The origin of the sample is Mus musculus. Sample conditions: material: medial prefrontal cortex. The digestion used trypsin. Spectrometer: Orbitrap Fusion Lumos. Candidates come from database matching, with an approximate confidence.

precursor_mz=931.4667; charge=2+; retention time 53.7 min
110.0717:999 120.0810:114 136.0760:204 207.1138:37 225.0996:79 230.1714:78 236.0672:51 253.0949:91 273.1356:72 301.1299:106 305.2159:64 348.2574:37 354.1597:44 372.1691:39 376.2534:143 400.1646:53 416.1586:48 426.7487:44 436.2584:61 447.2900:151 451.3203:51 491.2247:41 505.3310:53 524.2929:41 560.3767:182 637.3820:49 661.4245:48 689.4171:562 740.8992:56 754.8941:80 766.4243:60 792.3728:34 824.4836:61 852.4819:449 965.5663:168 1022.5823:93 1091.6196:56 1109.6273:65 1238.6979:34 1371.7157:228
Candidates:
  (tmtpro)-AALEYLGSFDHYAT [highly likely]
PTMs: a TMTpro tag on the N-terminus | Intensity explained: 87% | Bond coverage: 10 of 13
Peak assignments: y4 = 491.2247, b1 +(tmtpro)-A = 376.2534, b2 +A = 447.2900, b3 +L = 560.3767, b4 +E = 689.4171, b5 +Y = 852.4819, b6 +L = 965.5663, b7 +G = 1022.5823, b8 +S = 1109.6273, b10 +FD = 1371.7157, b11²⁺ +H = 754.8941, b8-H2O = 1091.6196, b9-H2O = 1238.6979, a1 = 348.2574, a4 = 661.4245, a5 = 824.4836, internal DH-CO = 225.0996, internal DH = 253.0949, internal HY-CO = 273.1356, internal HY = 301.1299, internal HYA = 372.1691, internal FDH = 400.1646, internal DHY = 416.1586, immonium H = 110.0717, immonium F = 120.0810, immonium Y = 136.0760, intact tag = 305.2159